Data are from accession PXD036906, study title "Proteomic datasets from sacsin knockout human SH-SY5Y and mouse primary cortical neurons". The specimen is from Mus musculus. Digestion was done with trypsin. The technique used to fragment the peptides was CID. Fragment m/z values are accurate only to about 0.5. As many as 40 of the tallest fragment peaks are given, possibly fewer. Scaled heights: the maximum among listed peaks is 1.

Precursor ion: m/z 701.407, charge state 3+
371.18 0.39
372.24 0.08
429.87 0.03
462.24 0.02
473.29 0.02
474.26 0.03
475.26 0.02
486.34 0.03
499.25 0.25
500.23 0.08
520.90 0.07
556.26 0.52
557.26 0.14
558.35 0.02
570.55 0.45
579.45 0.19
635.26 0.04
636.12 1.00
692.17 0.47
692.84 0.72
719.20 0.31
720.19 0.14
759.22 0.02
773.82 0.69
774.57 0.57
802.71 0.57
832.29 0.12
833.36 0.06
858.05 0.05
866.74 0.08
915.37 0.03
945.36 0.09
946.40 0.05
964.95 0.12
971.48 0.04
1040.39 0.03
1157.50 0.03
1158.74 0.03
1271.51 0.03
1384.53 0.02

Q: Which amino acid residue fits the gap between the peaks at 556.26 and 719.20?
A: Gap: 162.94 | Match: tyrosine (Y) | Residue mass: 163.06

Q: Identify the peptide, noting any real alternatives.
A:
  (+229.16)-TEGDLLLSVLLYGQPVR, secure

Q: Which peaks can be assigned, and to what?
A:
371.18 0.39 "y3"
372.24 0.08 "y3 iso1"
429.87 0.03 "unknown"
462.24 0.02 "unknown"
473.29 0.02 "y8²⁺"
474.26 0.03 "unknown"
475.26 0.02 "unknown"
486.34 0.03 "unknown"
499.25 0.25 "y4"
500.23 0.08 "y4 iso1"
520.90 0.07 "b8-H2O²⁺"
556.26 0.52 "y5"
557.26 0.14 "y5 iso1"
558.35 0.02 "unknown"
570.55 0.45 "b9-H2O²⁺"
579.45 0.19 "b9²⁺"
635.26 0.04 "unknown"
636.12 1.00 "b10²⁺"
692.17 0.47 "unknown"
692.84 0.72 "b11²⁺"
719.20 0.31 "y6"
720.19 0.14 "y6 iso1"
759.22 0.02 "unknown"
773.82 0.69 "b12²⁺"
774.57 0.57 "unknown"
802.71 0.57 "b13²⁺"
832.29 0.12 "y7"
833.36 0.06 "y7 iso1"
858.05 0.05 "unknown"
866.74 0.08 "unknown"
915.37 0.03 "unknown"
945.36 0.09 "y8"
946.40 0.05 "y8 iso1"
964.95 0.12 "b16²⁺"
971.48 0.04 "b7"
1040.39 0.03 "b8-H2O"
1157.50 0.03 "b9"
1158.74 0.03 "unknown"
1271.51 0.03 "unknown"
1384.53 0.02 "unknown"

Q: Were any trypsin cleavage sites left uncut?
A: No missed cleavages.

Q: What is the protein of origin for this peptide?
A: Tripartite motif-containing protein 3 (Trim3, Q9R1R2), residues 394 to 410.

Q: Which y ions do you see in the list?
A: y3, y4, y5, y6, y7 and y8.